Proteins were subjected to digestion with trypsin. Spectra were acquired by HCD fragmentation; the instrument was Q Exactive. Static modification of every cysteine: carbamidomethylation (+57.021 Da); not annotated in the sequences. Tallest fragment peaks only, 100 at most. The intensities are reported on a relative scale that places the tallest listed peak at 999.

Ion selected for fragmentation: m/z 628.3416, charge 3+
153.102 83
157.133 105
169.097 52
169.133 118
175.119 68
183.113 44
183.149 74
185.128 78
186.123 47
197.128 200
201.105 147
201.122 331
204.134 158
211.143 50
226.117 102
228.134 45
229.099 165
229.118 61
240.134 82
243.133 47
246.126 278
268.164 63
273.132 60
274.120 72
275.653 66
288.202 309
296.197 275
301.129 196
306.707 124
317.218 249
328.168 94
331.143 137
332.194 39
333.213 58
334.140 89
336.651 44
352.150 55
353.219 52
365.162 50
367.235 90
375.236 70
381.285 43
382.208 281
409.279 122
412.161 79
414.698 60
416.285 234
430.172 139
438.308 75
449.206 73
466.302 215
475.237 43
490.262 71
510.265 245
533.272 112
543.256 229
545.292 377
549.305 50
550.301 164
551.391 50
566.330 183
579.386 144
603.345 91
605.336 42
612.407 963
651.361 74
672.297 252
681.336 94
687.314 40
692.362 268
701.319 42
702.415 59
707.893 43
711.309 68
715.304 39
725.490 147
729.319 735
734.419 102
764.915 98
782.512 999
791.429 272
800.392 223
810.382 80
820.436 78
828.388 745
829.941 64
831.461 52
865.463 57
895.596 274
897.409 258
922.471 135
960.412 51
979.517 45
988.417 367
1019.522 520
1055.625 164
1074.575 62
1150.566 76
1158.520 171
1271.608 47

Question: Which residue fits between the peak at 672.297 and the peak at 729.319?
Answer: Subtraction gives 57.022, which matches the residue mass of glycine (G) (57.021).

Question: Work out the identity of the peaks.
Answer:
- y2 +GK, 204.13
- y3 +L, 317.22
- y4 +V, 416.29
- y6 +PV, 612.41
- y6^2, 306.71
- y7 +L, 725.49
- y8 +G, 782.51
- y9 +I, 895.60
- y10 +C, 1055.63
- b2 +HY, 301.13
- b3 +E, 430.17
- b4 +I, 543.26
- b5 +E, 672.30
- b5^2, 336.65
- b6 +G, 729.32
- b6^2, 365.16
- b7 +V, 828.39
- b7^2, 414.70
- b8 +C, 988.42
- b10 +IG, 1158.52
- b11 +L, 1271.61
- y2-18, 186.12
- b3-18, 412.16
- b6-18, 711.31
- b7-18, 810.38
- a2, 273.13
- a6, 701.32
- a7, 800.39
- internal PV-28, 169.13
- internal LP-28, 183.15
- internal PV, 197.13
- internal LP, 211.14
- internal EI, 243.13
- internal CI-28, 246.13
- internal GLP, 268.16
- internal CI, 274.12
- internal PVV, 296.20
- internal CIG, 331.14
- internal GLPV, 367.24
- internal LPVV, 409.28
- internal PVVLG, 466.30

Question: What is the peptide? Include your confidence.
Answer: HYEIEGVCIGLPVVLGK
Reliability: 99%
Looks chimeric with: DLENLNLDKEVLDSIR [z=3] - y1 175.12, b2 229.12, y2 288.20, y3 375.24, y4 490.26, y5 603.35, y6 702.42, y7 831.46, y9 1074.58